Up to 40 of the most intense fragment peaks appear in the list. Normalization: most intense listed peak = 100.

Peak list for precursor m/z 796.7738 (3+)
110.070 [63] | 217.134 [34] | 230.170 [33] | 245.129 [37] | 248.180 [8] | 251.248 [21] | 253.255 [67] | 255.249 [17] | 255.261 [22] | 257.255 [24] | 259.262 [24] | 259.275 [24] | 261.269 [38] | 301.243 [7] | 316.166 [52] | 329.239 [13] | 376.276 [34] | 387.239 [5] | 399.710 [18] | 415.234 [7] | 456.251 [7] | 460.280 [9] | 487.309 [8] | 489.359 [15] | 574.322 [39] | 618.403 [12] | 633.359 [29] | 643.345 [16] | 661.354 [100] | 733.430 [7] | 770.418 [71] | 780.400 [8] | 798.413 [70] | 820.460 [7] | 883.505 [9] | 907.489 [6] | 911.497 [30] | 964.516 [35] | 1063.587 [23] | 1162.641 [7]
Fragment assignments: 376.28: y1, 489.36: y2, 618.40: y3, 733.43: y4, 820.46: y5, 907.49: y6, 964.52: y7, 1063.59: y8, 1162.64: y9, 329.24: b1, 460.28: b2, 574.32: b3, 661.35: b4, 798.41: b5, 399.71: b5(2+), 911.50: b6, 456.25: b6(2+), 643.35: b4-H2O, 780.40: b5-H2O, 301.24: a1, 633.36: a4, 770.42: a5, 883.51: a6, 217.13: internal-PF-CO, 245.13: internal-PF, 316.17: internal-PFA, 415.23: internal-PFAV, 110.07: immonium H, 230.17: whole tag
Suggested sequence: [TMT6plex]-VMNSHLPFAVVGSSDEIK[TMT6plex]
Certainty: 99%
Chemical formula: C101[13C]8H176N24[15N]2O31S
Bonds covered: 15 of 17
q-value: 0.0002
Organism: Mytilus galloprovincialis
Observed mass: 2387.300 Da
Residues the ladder does not order: P7-A9

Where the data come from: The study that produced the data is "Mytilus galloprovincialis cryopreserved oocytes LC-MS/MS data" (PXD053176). The sample was obtained from Mytilus galloprovincialis. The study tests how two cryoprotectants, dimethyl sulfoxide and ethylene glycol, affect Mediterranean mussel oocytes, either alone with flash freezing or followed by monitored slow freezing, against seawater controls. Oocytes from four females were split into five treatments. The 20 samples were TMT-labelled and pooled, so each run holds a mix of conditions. Recorded for this sample: material: oocytes; multiplexed conditions: seawater control, DMSO 1.5 M, ethylene glycol 1.5 M, each cryoprotectant with flash freezing or monitored slow freezing; fraction: 6. The sample was digested using trypsin. Instrument for these spectra: LTQ Orbitrap Elite.